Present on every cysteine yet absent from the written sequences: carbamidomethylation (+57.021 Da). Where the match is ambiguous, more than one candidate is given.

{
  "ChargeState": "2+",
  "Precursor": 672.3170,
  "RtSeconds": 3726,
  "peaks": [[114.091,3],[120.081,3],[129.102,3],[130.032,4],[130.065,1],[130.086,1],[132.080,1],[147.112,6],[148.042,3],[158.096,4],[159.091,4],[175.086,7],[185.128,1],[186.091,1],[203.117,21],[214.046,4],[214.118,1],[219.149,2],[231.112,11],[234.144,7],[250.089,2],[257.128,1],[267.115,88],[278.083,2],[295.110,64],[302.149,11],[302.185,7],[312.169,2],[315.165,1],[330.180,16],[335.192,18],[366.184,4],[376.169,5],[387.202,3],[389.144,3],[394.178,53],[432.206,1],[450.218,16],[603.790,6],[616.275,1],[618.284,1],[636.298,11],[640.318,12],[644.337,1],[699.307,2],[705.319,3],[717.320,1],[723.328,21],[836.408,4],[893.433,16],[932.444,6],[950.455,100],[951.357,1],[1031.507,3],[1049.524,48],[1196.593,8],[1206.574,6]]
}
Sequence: M(ox)FVGGLSWDTSK
Conf.: very high, 99%
Calculated mass: 1342.6227 Da; Matched intensity: 85%; Source protein: Heterogeneous nuclear ribonucleoprotein A/B (Hnrnpab, Q99020); Location: 77-88; Protein's organism: Mus musculus; Order taken from the database: none
Assignments: y9 950.455, a2 267.115, b2 295.110, b3 394.178, y10 1049.524, y6 723.328, y3 335.192, b3-CH4SO 330.180, y8 893.433, y4 450.218, precursor-CH4SO²⁺ 640.318, b2-CH4SO 231.112, y5 636.298, y11 1196.593, y2 234.144, y1 147.112, y9-H2O 932.444, b3-H2O 376.169, W immonium 159.091, y7 836.408, a3 366.184, int(SWD) 389.144, b4-CH4SO 387.202, y6-H2O 705.319, y1-H2O 129.102, F immonium 120.081, y10-H2O 1031.507, y1-NH3 130.086, int(GGLS) 315.165, int(VGG) 214.118, y4-H2O 432.206, b7-CH4SO 644.337, y5-H2O 618.284

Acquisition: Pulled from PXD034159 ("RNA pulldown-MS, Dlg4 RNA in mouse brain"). Species: Mus musculus. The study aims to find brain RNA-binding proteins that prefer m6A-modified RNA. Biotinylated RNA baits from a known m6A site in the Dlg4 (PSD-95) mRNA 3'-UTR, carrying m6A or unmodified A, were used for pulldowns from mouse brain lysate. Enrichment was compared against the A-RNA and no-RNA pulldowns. Recorded for this sample: material: brain lysate; extract: RNA pulldown eluate (biotin elution). The protease here was trypsin. Instrument: Q Exactive HF.